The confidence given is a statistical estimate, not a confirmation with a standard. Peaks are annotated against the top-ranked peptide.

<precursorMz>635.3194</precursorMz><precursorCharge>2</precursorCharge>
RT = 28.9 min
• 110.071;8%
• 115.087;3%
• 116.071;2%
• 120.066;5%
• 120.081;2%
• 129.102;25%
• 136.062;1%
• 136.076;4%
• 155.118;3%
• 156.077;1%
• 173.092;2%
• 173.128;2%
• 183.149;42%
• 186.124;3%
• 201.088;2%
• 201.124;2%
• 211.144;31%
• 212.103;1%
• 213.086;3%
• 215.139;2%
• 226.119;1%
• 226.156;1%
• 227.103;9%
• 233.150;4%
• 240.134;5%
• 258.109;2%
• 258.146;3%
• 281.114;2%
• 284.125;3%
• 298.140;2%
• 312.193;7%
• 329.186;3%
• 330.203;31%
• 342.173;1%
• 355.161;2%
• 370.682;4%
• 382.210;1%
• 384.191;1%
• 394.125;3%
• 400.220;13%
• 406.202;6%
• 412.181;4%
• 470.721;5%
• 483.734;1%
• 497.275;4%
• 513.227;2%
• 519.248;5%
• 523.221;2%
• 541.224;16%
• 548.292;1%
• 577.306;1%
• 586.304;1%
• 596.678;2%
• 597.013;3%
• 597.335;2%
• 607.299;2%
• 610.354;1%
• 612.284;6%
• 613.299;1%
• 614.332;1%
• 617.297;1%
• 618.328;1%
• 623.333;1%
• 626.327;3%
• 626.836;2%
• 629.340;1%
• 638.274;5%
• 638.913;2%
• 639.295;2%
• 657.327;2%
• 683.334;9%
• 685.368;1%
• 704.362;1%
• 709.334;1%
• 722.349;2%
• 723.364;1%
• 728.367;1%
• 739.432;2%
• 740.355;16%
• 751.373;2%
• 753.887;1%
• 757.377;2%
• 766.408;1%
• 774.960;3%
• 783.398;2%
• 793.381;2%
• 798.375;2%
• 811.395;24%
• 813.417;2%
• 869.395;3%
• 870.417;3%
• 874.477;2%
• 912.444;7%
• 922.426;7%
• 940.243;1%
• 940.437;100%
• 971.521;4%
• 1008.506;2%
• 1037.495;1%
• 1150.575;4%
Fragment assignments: [(120.066, "y(1)"), (233.150, "y(2)"), (330.203, "y(3)"), (870.417, "y(9)"), (258.146, "b(2)"), (329.186, "b(3)"), (400.220, "b(4)"), (497.275, "b(5)"), (683.334, "b(7)"), (342.173, "b(7)²⁺"), (740.355, "b(8)"), (370.682, "b(8)²⁺"), (811.395, "b(9)"), (406.202, "b(9)²⁺"), (940.437, "b(10)"), (470.721, "b(10)²⁺"), (1037.495, "b(11)"), (519.248, "b(11)²⁺"), (1150.575, "b(12)"), (215.139, "y(2)-H2O"), (312.193, "y(3)-H2O"), (240.134, "b(2)-H2O"), (382.210, "b(4)-H2O"), (298.140, "b(6)-NH3²⁺"), (722.349, "b(8)-H2O"), (793.381, "b(9)-H2O"), (922.426, "b(10)-H2O"), (783.398, "a(9)"), (912.444, "a(10)"), (173.092, "internal-EA-CO"), (183.149, "internal-PI-CO"), (201.088, "internal-EA"), (211.144, "internal-PI"), (213.086, "internal-PD"), (227.103, "internal-EP"), (258.109, "internal-GAE"), (284.125, "internal-APD"), (355.161, "internal-AAPD"), (412.181, "internal-PDAGA"), (541.224, "internal-PDAGAE")]
Top candidate: KEAAPDAGAEPIT, secure, 99%
PTMs: none | Error: -0.5 ppm | Explained intensity: 72% | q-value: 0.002 | Protein's organism: Homo sapiens | Stretches of unproven order: K1-E2, D6-A7

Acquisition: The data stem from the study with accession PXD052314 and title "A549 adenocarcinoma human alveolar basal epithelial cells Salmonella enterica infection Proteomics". Species listed for the study: Escherichia coli and Homo sapiens. A549 cells infected with Salmonella enterica; MAPP proteasome-peptide isolation, proteasome pull-down and whole-cell extract; trypsin digestion for shotgun; label-free LC-MS/MS on Orbitrap Exploris 480. Data were acquired on peptides that had not been treated with a protease. Acquisition details: instrument Orbitrap Exploris 480, fragmentation HCD.